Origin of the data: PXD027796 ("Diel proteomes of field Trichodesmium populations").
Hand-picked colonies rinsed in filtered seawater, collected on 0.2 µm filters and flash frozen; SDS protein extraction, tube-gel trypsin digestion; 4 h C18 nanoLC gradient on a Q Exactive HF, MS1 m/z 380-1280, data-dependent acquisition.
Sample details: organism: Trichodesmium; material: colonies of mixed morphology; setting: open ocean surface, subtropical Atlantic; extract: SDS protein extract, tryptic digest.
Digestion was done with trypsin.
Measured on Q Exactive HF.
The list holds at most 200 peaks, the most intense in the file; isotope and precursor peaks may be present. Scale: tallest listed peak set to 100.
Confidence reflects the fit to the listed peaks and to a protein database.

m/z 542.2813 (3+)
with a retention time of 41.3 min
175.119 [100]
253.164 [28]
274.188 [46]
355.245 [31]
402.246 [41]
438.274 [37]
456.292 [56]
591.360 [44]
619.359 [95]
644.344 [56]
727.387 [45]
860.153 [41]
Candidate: RVVTYSQM(+15.99)NQQVR (confidence 0.99)
Mods: oxidation on M8; Molecular formula: C67H113N23O22S; Calculated monoisotopic mass: 1623.8151 Da; Mass error: +4.3 ppm; Matched intensity: 83%; Observed mass: 1623.822 Da; Order taken from the database: R1-V3, S6-M8, N9-Q10
Fragment ions:
175.12: y1
274.19: y2
355.25: b3
402.25: y3
456.29: b4
591.36: a5
619.36: b5
644.34: y5
727.39: y6-CH4SO